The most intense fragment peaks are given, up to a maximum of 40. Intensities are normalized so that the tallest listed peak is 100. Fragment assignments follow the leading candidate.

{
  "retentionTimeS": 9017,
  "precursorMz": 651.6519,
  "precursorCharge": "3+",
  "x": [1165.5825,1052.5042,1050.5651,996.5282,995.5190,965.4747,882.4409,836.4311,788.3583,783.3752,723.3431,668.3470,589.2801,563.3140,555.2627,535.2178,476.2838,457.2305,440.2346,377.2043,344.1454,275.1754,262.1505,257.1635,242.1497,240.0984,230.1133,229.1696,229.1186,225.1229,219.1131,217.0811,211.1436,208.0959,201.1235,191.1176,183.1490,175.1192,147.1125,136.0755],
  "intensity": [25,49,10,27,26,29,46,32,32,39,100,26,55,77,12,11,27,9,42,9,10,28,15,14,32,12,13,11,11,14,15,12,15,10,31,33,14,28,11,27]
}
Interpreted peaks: 175.12 y1 +R; 262.15 y2 +S; 476.28 y4 +TL; 563.31 y5 +S; 723.34 y6 +C(cam); 836.43 y7 +L; 965.47 y8 +E; 1052.50 y9 +S; 1165.58 y10 +L; 219.11 b2 +AF; 535.22 b5 +SDN; 788.36 b8 +PGV; 191.12 a2; 201.12 internal LS; 217.08 internal SE
Proposed sequence: AFSDNPGVLSELC(cam)STLSR (very strong, 99%)
PTMs: carbamidomethylation on C13
Elemental formula: C82H133N23O30S
Monoisotopic mass: 1951.9309 Da
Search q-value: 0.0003
Protein's organism: Mus musculus
Measured neutral mass: 1951.934 Da
Residues whose order the peaks leave open: A1-F2, S3-N5, P6-V8, T15-L16
Probably mixed in: LQQELDDLLVDLDHQR (3+, m/z 650.67): 242.15 b2; 440.23 y3; 555.26 y4; 668.35 y5; 783.38 y6; 882.44 y7

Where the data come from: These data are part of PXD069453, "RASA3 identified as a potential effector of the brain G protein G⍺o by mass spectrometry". The biological source of the sample is Mus musculus. Sample conditions: material: whole brain lysate immunoprecipitate; treatment: anti-Gαo IP, GTPγS; dose: 100 µM nucleotide; extract: gel plug in-gel tryptic digest. Protein cleavage by trypsin. Spectra were recorded on Q Exactive Plus using HCD fragmentation.